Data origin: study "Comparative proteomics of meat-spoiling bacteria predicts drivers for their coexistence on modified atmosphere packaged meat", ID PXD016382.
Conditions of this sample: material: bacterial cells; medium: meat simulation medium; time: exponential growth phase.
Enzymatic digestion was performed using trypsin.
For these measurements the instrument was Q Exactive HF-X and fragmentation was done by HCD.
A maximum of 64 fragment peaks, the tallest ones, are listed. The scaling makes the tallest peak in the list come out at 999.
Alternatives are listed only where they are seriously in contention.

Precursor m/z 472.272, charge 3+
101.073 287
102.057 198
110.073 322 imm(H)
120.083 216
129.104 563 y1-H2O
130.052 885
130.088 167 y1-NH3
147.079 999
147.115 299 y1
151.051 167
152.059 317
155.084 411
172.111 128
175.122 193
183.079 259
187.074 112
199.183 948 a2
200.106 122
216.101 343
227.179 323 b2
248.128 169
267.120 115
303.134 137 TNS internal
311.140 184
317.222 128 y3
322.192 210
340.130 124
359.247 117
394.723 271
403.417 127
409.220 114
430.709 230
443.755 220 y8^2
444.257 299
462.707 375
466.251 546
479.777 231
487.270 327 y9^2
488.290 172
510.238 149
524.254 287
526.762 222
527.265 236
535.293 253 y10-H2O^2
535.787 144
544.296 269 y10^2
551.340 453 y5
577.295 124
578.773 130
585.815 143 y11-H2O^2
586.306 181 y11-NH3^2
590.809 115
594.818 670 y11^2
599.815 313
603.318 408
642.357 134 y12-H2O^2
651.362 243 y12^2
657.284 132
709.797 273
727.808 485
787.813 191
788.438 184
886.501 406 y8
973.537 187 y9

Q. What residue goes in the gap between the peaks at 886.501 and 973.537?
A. Gap 87.036: serine (S), residue mass 87.032.

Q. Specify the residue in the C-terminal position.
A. Lysine (K).

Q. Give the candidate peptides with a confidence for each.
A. ILTNSPTHPHGIK (confidence 0.99)

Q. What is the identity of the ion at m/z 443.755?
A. m/z 443.755 corresponds to y8^2, i.e. the last 8 residues (PTHPHGIK), charge 2+.

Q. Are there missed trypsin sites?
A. Zero missed sites.

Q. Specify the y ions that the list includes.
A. y1, y3, y5, y8, y9, y10, y11 and y12.